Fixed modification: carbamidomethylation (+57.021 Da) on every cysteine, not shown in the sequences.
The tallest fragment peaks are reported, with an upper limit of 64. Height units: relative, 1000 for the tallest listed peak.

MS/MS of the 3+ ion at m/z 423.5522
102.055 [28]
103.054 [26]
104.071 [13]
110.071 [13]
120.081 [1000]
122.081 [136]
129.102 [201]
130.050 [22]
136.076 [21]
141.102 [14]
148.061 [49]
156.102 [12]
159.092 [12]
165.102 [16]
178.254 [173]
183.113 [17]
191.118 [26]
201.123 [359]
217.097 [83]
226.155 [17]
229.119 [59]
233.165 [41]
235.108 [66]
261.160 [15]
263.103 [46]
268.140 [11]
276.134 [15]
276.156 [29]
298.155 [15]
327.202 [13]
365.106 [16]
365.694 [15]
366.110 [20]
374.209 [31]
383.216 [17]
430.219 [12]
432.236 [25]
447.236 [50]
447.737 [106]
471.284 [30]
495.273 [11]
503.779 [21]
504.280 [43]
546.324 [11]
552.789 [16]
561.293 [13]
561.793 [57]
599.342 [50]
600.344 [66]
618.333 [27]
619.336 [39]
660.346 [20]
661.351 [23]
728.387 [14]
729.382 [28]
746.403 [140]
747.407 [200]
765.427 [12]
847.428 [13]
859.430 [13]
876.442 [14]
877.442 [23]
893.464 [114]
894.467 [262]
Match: FDIFQRWKE - 99%
Modified residues: none; Error: -0.1 ppm; Matched intensity: 52%; Backbone bonds with an ion: 5 of 8; From protein: Band 4.1-like protein 4B (EPB41L4B, Q9H329); Residues: 241-249; Order not shown by the fragments: F1-D2, F4-Q5, R6-W7
Matched peaks:
immonium E 102.055
immonium F 120.081
y1-H2O 130.050
y1 148.061
immonium W 159.092
int. DI-CO 201.123
int. DI 229.119
int. IF-CO 233.165
a2 235.108
int. IF 261.160
b2 263.103
int. FQ 276.134
y2 276.156
int. FQR 432.236
y6++ 447.236
int. RWK 471.284
y7++ 503.779
b8-NH3++ 552.789
b8++ 561.293
int. QRWK 599.342
y4 618.333
y5-H2O 728.387
y6-NH3 876.442
y6 893.464

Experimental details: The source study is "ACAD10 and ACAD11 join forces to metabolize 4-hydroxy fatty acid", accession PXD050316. The sample is from Homo sapiens. Sample conditions: material: cell lysate affinity pull-down; extract: anti-HA pull-down. The proteins underwent Glu-C digestion. Spectra were recorded on Orbitrap Fusion Lumos using HCD fragmentation.